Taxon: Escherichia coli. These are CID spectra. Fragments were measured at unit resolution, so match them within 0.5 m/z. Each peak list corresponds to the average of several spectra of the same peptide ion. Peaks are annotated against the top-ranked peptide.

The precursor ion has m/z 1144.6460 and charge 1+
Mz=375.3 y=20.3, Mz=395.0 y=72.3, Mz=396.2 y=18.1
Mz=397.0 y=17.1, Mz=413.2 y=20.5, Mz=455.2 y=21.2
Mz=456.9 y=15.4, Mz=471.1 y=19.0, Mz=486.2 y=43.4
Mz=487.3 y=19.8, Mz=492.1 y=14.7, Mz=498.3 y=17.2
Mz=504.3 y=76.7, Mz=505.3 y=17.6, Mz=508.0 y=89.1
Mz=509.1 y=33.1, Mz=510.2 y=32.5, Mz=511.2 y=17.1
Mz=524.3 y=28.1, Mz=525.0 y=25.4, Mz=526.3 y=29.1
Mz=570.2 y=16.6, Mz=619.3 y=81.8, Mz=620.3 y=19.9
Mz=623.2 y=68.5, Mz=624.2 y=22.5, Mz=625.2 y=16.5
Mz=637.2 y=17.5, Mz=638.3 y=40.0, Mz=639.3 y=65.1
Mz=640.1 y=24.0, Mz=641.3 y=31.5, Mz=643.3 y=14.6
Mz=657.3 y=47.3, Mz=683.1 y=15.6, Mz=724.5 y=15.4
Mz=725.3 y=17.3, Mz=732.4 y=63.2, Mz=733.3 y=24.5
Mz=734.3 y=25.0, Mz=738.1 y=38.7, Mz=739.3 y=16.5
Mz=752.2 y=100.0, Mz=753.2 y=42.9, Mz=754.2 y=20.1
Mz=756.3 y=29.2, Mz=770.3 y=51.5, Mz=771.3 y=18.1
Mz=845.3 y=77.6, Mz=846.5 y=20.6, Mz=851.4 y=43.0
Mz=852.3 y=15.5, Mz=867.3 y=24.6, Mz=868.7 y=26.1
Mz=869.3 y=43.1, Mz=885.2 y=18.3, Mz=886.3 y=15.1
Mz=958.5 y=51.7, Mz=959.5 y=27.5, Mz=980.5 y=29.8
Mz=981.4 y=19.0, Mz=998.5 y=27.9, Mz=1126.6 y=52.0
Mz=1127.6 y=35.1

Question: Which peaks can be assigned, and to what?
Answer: 375.3 y3 | 413.2 b4 | 498.3 a5 | 504.3 y4 | 505.3 y4 iso1 | 526.3 b5 | 619.3 y5 | 620.3 y5 iso1 | 623.2 b6-H2O | 624.2 b6-H2O iso1 | 641.3 b6 | 732.4 y6 | 733.3 y6 iso1 | 752.2 b7-H2O | 753.2 b7-H2O iso1 | 770.3 b7 | 771.3 b7 iso1 | 845.3 y7 | 851.4 b8-H2O | 852.3 b8-H2O iso1 | 869.3 b8 | 958.5 y8 | 959.5 y8 iso1 | 980.5 b9-H2O | 981.4 b9-H2O iso1 | 998.5 b9 | 1126.6 precursor-H2O

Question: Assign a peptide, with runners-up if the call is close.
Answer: SVILLDEVEK
Reliability: firm, 99%

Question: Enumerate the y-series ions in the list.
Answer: y3, y4, y5, y6, y7 and y8.

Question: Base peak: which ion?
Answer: m/z 752.2: b7-H2O, the first 7 residues (SVILLDE), charge 1+ after loss of water.

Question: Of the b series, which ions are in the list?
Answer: b4, b5, b6, b7, b8 and b9.

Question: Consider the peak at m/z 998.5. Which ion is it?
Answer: Peak m/z 998.5 -> b9: the first 9 residues (SVILLDEVE), charge 1+.